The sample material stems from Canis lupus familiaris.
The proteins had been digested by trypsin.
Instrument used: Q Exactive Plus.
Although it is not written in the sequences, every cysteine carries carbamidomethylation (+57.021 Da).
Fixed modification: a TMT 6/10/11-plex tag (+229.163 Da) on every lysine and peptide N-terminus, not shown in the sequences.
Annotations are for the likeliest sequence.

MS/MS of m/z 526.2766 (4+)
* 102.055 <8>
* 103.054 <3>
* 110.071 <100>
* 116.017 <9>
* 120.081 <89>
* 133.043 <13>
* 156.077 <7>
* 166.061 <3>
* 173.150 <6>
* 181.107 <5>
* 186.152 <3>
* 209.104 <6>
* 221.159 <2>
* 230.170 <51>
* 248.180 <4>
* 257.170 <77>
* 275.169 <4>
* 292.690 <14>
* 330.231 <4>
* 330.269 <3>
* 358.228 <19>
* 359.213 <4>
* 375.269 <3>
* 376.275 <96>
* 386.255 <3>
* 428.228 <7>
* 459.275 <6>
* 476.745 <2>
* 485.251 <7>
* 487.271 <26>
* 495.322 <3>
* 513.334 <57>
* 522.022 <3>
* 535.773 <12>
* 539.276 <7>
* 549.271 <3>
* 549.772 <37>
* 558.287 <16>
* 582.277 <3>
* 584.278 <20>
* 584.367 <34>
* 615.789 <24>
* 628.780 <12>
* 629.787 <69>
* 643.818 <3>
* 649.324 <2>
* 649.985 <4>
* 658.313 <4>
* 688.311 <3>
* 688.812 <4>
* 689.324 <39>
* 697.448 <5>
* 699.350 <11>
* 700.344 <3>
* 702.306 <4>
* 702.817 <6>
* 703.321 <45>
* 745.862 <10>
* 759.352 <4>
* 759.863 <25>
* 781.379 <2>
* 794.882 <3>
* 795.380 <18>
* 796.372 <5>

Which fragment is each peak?
- y1 +K, 376.275
- y2 +H, 513.334
- y2^2, 257.170
- y3 +A, 584.367
- y3^2, 292.690
- y4 +L, 697.448
- y11^3, 539.276
- b1 +Q, 358.228
- b2 +E, 487.271
- b4 +PD, 699.350
- b5^2 +R, 428.228
- b6^2 +N, 485.251
- b7^2 +E, 549.772
- b8^2 +C, 629.787
- b9^2 +F, 703.321
- b10^2 +L, 759.863
- b11^2 +A, 795.380
- y2-H2O, 495.322
- a1, 330.231
- a2, 459.275
- prec-NH3^4, 522.022
- int AH-CO, 181.107
- int AH, 209.104
- immonium E, 102.055
- immonium H, 110.071
- immonium F, 120.081
- immonium C(cam), 133.043
- cleaved tag, 230.170

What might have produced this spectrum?
* QEPDRNECFLAHK	99%

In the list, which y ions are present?
y1, y2, y3, y4 and y11.

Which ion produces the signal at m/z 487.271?
For m/z 487.271, the assignment is b2: the first 2 residues (QE), charge 1+.

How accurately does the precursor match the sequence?
Calculated m/z: 526.2768; error: -0.4 ppm.